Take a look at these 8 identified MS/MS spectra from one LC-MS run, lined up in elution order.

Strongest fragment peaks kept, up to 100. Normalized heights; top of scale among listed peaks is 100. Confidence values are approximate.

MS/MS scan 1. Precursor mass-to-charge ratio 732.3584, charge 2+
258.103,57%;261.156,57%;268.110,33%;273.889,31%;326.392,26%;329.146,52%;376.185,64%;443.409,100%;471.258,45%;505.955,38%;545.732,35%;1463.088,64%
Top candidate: AGEAVIMVTSEDGGK
Certainty: 0.90
Molecular formula: C60H102N16O24S; Calculated monoisotopic mass: 1462.6974 Da; Precursor mass error: +3.3 ppm; Measured neutral mass: 1462.702 Da
Interpreted peaks: 376.185 [y4], 258.103 [b3], 261.156 [y3], 329.146 [b4]

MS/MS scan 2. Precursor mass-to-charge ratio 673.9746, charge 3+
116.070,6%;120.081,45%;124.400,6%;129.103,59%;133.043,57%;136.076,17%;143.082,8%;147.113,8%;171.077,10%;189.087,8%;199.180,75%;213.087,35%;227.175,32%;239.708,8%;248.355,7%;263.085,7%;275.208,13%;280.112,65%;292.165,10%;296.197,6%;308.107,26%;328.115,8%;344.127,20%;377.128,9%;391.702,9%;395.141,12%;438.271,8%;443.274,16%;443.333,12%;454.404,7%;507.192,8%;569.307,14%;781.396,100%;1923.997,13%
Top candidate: ILC[+57.0215]FSTEGDTDPDMYKK
Certainty: 0.90
Molecular formula: C87H134N20O31S2; Calculated monoisotopic mass: 2018.8965 Da; Precursor mass error: +2.7 ppm; Measured neutral mass: 2018.902 Da
Interpreted peaks: 781.396 [y6], 199.180 [a2], 280.112 [int(C[+57.0215]F-CO)], 129.103 [y1-H2O], 133.043 [immonium C(cam)], 120.081 [immonium F], 213.087 [int(DP)], 227.175 [b2], 308.107 [int(C[+57.0215]F)], 344.127 [int(PDM)], 136.076 [immonium Y], 569.307 [y4], 275.208 [y2], 395.141 [int(C[+57.0215]FS)], 171.077 [int(ST-H2O)], 292.165 [int(YK)], 377.128 [int(C[+57.0215]FS-H2O)], 147.113 [y1], 438.271 [y3], 507.192 [int(PDMY)], 189.087 [int(ST)], 328.115 [int(DPD)]

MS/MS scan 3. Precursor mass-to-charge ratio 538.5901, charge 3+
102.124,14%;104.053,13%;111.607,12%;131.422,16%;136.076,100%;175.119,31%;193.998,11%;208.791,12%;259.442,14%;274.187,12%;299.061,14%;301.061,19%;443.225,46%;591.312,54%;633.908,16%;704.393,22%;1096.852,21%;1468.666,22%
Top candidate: LDSGDMQYLSTEVR
Certainty: 0.90
Molecular formula: C67H108N18O26S; Calculated monoisotopic mass: 1612.7403 Da; Precursor mass error: +5.1 ppm; Measured neutral mass: 1612.748 Da
Interpreted peaks: 136.076 [immonium Y], 591.312 [y5], 175.119 [y1], 704.393 [y6], 104.053 [immonium M], 274.187 [y2]

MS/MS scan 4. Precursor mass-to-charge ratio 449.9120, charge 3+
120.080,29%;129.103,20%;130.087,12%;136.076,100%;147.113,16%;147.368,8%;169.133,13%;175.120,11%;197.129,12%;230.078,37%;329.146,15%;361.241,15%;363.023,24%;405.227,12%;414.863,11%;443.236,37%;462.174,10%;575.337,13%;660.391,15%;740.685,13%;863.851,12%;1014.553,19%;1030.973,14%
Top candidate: NDVPVYGEITLK
Certainty: 0.90
Molecular formula: C61H98N14O20; Calculated monoisotopic mass: 1346.7082 Da; Precursor mass error: +4.4 ppm; Measured neutral mass: 1346.714 Da
Interpreted peaks: 136.076 [immonium Y], 230.078 [b2], 129.103 [y1-H2O], 147.113 [y1], 660.391 [y6], 329.146 [b3], 361.241 [y3], 169.133 [int(VP-CO)], 197.129 [int(VP)], 130.087 [y1-NH3]

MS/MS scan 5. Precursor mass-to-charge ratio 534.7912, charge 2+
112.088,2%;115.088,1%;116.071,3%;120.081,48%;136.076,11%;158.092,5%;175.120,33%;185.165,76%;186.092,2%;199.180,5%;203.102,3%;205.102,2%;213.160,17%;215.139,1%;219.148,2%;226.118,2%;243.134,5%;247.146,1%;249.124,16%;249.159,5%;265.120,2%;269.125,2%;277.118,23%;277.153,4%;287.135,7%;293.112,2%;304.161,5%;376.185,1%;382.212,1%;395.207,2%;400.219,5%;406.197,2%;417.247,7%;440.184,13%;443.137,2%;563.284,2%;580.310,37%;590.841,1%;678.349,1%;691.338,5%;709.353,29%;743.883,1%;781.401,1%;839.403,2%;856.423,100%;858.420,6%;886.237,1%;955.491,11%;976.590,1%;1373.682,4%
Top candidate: LVFEYLER
Certainty: 0.99
Molecular formula: C51H77N11O14; Calculated monoisotopic mass: 1067.5651 Da; Precursor mass error: +2.5 ppm; Measured neutral mass: 1067.568 Da
Interpreted peaks: 856.423 [y6], 185.165 [a2], 120.081 [immonium F], 580.310 [y4], 175.120 [y1], 709.353 [y5], 277.118 [int(FE)], 213.160 [b2], 249.124 [int(FE-CO)], 440.184 [int(FEY)], 955.491 [y7], 136.076 [immonium Y], 287.135 [y2-NH3], 417.247 [y3], 243.134 [int(LE)], 158.092 [y1-NH3], 249.159 [int(YL-CO)], 304.161 [y2], 400.219 [y3-NH3], 691.338 [y5-H2O], 277.153 [int(YL)], 219.148 [int(VF-CO)], 563.284 [y4-NH3], 839.403 [y6-NH3], 112.088 [immonium R-NH3], 293.112 [int(EY)], 406.197 [int(EYL)], 265.120 [int(EY-CO)], 376.185 [int(VFE)], 215.139 [int(LE-CO)], 247.146 [int(VF)]

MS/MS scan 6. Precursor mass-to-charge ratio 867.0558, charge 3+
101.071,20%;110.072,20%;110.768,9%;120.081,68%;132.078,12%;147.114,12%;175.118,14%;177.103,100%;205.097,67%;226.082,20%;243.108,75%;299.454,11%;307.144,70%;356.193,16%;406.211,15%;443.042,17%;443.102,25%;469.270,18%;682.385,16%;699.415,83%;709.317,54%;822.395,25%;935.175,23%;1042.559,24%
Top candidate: GFVQDDAHIFC[+57.0215]TEEQISSEVC[+57.0215]K
Certainty: 0.90
Molecular formula: C110H167N29O40S2; Calculated monoisotopic mass: 2598.1367 Da; Precursor mass error: +3.4 ppm; Measured neutral mass: 2598.146 Da
Interpreted peaks: 177.103 [a2], 307.144 [y2], 120.081 [immonium F], 205.097 [b2], 709.317 [y6], 822.395 [y7], 101.071 [immonium Q], 110.072 [immonium H], 406.211 [y3], 147.114 [y1]

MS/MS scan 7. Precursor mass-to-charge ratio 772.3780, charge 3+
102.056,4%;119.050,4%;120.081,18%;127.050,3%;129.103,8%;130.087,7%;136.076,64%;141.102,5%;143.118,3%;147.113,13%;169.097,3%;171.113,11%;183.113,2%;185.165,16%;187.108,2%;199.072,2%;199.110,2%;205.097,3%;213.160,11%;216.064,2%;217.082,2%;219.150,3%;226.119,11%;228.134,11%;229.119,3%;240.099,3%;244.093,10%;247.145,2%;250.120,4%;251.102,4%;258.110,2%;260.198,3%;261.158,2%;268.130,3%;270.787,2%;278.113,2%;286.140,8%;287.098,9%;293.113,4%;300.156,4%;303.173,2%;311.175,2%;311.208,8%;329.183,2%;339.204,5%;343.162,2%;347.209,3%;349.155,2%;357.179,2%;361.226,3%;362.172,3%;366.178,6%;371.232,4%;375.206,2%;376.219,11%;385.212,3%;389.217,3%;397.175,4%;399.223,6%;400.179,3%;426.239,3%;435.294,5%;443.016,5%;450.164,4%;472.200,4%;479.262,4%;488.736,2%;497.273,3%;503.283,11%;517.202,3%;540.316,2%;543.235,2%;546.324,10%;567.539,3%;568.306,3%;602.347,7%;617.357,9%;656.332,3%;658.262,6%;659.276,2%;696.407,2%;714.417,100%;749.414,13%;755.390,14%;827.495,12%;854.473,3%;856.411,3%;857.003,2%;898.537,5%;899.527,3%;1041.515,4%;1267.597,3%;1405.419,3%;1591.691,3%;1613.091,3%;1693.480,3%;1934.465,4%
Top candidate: VAGFIEPTSEQDYEFVDQIK
Certainty: 0.90
Molecular formula: C105H155N23O36; Calculated monoisotopic mass: 2314.1005 Da; Precursor mass error: +5.0 ppm; Measured neutral mass: 2314.112 Da
Interpreted peaks: 136.076 [immonium Y], 120.081 [immonium F], 147.113 [y1], 749.414 [y6], 171.113 [b2], 228.134 [b3], 503.283 [y4], 129.103 [y1-H2O], 286.140 [int(PTS)], 602.347 [y5], 130.087 [y1-NH3], 371.232 [y3-NH3], 102.056 [immonium E], 1041.515 [y8], 260.198 [y2], 347.209 [a4], 143.118 [a2], 389.217 [int(AGFI)], 1267.597 [y10-NH3], 362.172 [int(FVD)], 268.130 [int(PTS-H2O)], 375.206 [b4], 357.179 [int(DQI)], 343.162 [int(VDQ)]

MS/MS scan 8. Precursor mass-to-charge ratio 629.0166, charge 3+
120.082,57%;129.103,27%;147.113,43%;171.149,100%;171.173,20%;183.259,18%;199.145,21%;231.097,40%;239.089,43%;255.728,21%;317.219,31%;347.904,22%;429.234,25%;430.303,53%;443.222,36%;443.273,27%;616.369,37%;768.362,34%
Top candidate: VVTEIQNISGDIADIGLK
Certainty: 0.90
Molecular formula: C82H141N21O29; Calculated monoisotopic mass: 1884.0204 Da; Precursor mass error: +4.0 ppm; Measured neutral mass: 1884.028 Da
Interpreted peaks: 171.149 [a2], 430.303 [y4], 147.113 [y1], 231.097 [int(TE)], 616.369 [y6], 443.222 [int(QNIS)], 317.219 [y3], 129.103 [y1-H2O], 429.234 [b4], 199.145 [b2]

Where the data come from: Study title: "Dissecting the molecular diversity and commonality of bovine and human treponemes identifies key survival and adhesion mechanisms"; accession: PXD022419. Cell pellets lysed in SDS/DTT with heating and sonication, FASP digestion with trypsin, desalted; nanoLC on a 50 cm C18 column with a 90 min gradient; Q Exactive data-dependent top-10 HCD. Recorded for this sample: material: cell pellet. Proteolysis was carried out with trypsin. Spectra from Q Exactive.